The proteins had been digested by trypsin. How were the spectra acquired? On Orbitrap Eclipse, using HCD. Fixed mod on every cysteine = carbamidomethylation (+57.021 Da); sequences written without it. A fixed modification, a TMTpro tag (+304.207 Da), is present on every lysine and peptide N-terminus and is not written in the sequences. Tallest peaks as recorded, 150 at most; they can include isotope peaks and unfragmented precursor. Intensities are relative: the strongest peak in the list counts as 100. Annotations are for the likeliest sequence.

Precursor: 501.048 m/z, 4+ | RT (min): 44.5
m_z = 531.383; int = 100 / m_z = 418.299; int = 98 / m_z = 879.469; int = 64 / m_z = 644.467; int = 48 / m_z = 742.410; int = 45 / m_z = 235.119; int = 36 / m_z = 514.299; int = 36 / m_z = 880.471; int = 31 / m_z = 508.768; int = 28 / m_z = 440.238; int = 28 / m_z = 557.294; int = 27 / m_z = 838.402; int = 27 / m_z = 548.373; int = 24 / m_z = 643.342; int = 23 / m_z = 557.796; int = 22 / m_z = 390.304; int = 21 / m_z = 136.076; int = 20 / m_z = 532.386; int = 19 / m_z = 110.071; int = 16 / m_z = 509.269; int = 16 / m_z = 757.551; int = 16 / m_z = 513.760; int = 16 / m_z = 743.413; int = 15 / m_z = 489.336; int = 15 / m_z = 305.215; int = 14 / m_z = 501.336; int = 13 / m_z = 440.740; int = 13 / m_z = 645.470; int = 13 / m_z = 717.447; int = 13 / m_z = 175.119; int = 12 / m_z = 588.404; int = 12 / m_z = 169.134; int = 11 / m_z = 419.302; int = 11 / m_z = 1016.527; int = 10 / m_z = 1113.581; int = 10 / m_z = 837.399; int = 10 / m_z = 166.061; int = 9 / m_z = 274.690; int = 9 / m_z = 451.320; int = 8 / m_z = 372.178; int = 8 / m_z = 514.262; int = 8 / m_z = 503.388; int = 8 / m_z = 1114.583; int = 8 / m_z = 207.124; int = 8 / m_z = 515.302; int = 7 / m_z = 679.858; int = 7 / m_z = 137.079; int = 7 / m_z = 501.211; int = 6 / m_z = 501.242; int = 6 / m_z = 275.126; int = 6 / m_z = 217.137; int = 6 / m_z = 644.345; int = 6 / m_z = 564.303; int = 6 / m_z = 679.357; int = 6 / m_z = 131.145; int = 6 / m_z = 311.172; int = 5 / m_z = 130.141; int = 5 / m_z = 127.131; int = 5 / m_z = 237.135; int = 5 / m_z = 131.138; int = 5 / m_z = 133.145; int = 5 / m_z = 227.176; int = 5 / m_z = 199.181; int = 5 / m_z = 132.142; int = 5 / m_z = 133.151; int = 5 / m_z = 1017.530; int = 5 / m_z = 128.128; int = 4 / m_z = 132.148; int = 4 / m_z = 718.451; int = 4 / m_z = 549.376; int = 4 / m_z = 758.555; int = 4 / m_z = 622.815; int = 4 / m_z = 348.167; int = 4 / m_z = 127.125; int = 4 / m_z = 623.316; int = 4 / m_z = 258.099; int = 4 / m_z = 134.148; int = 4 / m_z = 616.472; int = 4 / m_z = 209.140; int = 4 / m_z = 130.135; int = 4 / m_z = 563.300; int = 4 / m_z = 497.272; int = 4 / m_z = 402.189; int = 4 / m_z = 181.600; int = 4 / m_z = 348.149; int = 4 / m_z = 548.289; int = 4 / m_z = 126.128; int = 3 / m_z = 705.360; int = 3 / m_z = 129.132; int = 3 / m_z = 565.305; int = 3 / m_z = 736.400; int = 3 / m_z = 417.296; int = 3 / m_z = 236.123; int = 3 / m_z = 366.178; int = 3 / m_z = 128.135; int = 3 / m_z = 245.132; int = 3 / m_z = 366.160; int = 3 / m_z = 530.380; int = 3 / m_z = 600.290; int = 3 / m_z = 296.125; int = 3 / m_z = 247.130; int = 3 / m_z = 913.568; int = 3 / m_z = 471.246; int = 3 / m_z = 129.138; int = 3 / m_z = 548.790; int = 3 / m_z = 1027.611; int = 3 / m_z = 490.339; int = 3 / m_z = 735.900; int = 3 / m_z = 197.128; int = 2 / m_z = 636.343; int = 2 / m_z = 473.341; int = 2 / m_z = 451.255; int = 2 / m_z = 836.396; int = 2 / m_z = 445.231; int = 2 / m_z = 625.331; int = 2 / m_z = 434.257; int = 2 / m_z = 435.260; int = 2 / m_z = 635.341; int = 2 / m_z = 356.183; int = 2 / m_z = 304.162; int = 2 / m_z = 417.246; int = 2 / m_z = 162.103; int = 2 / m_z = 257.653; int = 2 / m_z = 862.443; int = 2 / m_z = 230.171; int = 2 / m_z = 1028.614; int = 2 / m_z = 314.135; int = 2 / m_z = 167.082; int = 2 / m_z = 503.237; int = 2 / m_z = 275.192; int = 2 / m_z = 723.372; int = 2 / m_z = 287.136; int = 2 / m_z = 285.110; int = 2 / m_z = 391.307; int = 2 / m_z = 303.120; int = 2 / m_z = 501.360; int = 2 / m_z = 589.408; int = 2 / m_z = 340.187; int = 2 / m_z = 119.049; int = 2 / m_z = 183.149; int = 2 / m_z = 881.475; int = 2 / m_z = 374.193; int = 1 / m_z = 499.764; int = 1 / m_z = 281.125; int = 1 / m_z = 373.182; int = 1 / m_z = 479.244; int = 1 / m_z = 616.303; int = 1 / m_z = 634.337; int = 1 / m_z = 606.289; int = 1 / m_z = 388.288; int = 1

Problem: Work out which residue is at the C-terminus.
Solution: R = arginine.

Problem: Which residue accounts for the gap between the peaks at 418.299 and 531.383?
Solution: The distance between the peaks is 113.084, which fits the residue mass of leucine or isoleucine (L/I), 113.084.

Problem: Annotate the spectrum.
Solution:
- y1, 175.119
- y2, 304.162
- y3, 417.246
- y4, 514.299
- y4²⁺, 257.653
- y5, 643.342
- y6, 742.410
- y7, 879.469
- y7²⁺, 440.238
- y8, 1016.527
- y8²⁺, 508.768
- y9, 1113.581
- y9²⁺, 557.294
- y10²⁺, 622.815
- y11²⁺, 679.357
- y12²⁺, 735.900
- b1, 418.299
- b2, 531.383
- b3, 644.467
- b4, 757.551
- y2-NH3, 287.136
- y4-NH3, 497.272
- y5-H2O, 625.331
- y7-NH3, 862.443
- y9-H2O²⁺, 548.289
- a1, 390.304
- a2, 503.388
- a3, 616.472
- internal II-CO, 199.181
- internal PH-CO, 207.124
- internal HV-CO, 209.140
- internal LM-CO, 217.137
- internal II, 227.176
- internal PH, 235.119
- internal HV, 237.135
- internal LM, 245.132
- internal HH-CO, 247.130
- internal HH, 275.126
- internal EPL, 340.187
- internal HVE-H2O, 348.167
- internal MPH, 366.160
- internal HVE, 366.178
- internal PHH, 372.178
- internal HHV, 374.193
- internal PHHV, 471.246
- internal LMPH, 479.244
- internal HHVE, 503.237
- internal PHHVE, 600.290
- imm H, 110.071
- cleaved tag, 305.215
- reporter ion, 126.128
- reporter ion, 127.125
- reporter ion, 127.131
- reporter ion, 128.128
- reporter ion, 128.135
- reporter ion, 129.132
- reporter ion, 129.138
- reporter ion, 130.135
- reporter ion, 130.141
- reporter ion, 131.138
- reporter ion, 131.145
- reporter ion, 132.142
- reporter ion, 132.148
- reporter ion, 133.145
- reporter ion, 133.151
- reporter ion, 134.148
- internal PH M+1, 236.123
- internal PHH M+1, 373.182
- a1 M+1, 391.307
- b1 M+1, 419.302
- y7²⁺ M+1, 440.740
- y8²⁺ M+1, 509.269
- y4 M+1, 515.302
- b2 M+1, 532.386
- y9-H2O²⁺ M+1, 548.790
- y9²⁺ M+1, 557.796
- y10²⁺ M+1, 623.316
- y5 M+1, 644.345
- b3 M+1, 645.470
- y11²⁺ M+1, 679.858
- y12²⁺ M+1, 736.400
- y6 M+1, 743.413
- b4 M+1, 758.555
- y7 M+1, 880.471
- y7 M+2, 881.475
- y8 M+1, 1017.530
- y9 M+1, 1114.583

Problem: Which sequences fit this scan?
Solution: LIILMPHHVEPLER (firm)